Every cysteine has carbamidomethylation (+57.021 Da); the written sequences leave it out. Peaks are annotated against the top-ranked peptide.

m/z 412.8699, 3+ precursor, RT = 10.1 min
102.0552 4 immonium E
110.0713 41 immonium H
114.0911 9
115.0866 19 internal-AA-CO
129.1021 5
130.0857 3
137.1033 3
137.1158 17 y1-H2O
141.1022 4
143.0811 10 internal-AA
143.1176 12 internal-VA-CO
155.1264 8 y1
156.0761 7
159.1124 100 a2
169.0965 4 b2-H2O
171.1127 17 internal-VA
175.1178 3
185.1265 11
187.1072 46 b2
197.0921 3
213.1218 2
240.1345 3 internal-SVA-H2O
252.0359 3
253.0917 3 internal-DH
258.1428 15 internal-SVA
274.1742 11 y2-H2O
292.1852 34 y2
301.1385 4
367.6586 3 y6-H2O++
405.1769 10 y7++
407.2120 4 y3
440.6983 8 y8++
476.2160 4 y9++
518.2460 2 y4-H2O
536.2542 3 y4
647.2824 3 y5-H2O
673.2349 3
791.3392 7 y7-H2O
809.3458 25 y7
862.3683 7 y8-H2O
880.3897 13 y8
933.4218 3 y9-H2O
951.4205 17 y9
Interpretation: VSVAAGSEEDHK[Label:13C(6)15N(2)], 99%
Modifications: a heavy SILAC label on K12
Molecular formula: C44[13C]6H81N13[15N]2O21
Calculated monoisotopic mass: 1235.5873 Da
Precursor mass error: +0.4 ppm
Share of listed intensity explained: 88%
Protein: DNA-directed RNA polymerase I subunit RPA49 (POLR1E, Q9GZS1)
Residues: 384-395
Observed mass: 1235.588 Da
Residues the ladder does not order: V1-S2, G6-E8

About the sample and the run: The biological source of the sample is Homo sapiens. Sample conditions: strain: HEK293T; material: nuclear extract pull-down; extract: mononucleosome pull-down, in-gel digest; bait: H2AK119ub1 mononucleosome and unmodified H2A mononucleosome mixed. Protease: trypsin. Precursors were fragmented using HCD; instrument: Q Exactive.